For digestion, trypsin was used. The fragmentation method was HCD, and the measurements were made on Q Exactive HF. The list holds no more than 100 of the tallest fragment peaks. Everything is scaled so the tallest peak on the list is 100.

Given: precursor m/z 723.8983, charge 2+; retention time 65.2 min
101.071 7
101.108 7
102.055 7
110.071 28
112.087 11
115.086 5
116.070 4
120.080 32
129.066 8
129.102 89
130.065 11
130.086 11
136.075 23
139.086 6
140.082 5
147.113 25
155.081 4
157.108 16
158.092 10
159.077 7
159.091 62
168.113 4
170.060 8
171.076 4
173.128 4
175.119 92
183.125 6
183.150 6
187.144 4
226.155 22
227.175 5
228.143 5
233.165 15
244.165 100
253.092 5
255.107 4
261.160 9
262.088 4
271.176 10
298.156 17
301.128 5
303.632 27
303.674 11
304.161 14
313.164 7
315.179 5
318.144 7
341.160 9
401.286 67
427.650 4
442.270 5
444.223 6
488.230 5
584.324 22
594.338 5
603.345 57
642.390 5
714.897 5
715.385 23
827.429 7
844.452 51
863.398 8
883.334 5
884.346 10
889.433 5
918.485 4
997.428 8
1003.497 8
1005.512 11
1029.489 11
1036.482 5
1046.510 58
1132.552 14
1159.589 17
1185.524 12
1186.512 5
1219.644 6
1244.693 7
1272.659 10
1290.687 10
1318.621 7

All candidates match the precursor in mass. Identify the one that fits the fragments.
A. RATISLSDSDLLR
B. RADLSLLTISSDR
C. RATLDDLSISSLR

Option A: RATISLSDSDLLR. Counting the matched b and y ions gives 14 for A, 5 for B and 8 for C.

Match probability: 0.99
Explained peaks: 175.119 y1 | 401.286 y3 | 1046.510 b10 | 603.345 y5 | 844.452 b8 | 715.385 prec-NH3++ | 1159.589 b11 | 157.108 y1-H2O | 1005.512 y9 | 1029.489 b10-NH3 | 112.087 immonium R-NH3 | 1272.659 b12 | 1290.687 y12 | 158.092 y1-NH3 | 271.176 y2-NH3 | 827.429 b8-NH3 | 1219.644 y11 | 642.390 b6 | 714.897 prec-H2O++ | 442.270 b4 | 228.143 b2 | 918.485 y8
Likely interfering peptide: KWENGTFPGWPK [z=2] - 147.113 y1 | 244.165 y2 | 315.179 b2 | 444.223 b3 | 863.398 b7 | 1003.497 y9 | 1318.621 y11